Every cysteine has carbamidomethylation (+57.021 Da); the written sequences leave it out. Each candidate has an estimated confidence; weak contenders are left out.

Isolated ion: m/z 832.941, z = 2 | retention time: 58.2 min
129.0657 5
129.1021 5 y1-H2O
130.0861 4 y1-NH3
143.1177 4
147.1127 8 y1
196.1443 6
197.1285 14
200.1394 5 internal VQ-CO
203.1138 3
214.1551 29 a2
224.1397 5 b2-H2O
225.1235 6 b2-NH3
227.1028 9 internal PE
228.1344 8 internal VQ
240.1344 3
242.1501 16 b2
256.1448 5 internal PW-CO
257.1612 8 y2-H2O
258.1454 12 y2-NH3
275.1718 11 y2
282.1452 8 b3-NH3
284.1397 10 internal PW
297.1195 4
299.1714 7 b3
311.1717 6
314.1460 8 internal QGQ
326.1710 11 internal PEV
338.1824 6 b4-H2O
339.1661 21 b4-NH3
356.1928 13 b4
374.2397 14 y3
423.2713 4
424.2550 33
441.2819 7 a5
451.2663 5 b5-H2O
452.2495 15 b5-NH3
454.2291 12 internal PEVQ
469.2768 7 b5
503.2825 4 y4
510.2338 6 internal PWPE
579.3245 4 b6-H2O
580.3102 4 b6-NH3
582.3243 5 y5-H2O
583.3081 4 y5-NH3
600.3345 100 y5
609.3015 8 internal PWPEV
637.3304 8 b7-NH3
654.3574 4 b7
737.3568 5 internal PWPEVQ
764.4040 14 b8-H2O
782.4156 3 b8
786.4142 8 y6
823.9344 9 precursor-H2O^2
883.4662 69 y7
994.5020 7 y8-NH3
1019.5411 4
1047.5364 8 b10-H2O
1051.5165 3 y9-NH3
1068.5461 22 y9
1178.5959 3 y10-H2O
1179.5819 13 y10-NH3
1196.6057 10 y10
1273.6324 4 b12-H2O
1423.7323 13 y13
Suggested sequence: QLGGIQGQPWPEVQK (prob. 0.99)
PTMs: none; Molecular formula: C75H117N21O22; Monoisotopic mass: 1663.8682 Da; Share of listed intensity explained: 88%; Cleavages seen: 13 of 14; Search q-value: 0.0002; Neutral mass: 1663.867 Da; Order taken from the database: Q1-L2

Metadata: The digestion used trypsin. Instrument = Orbitrap Exploris 480; fragmentation = HCD.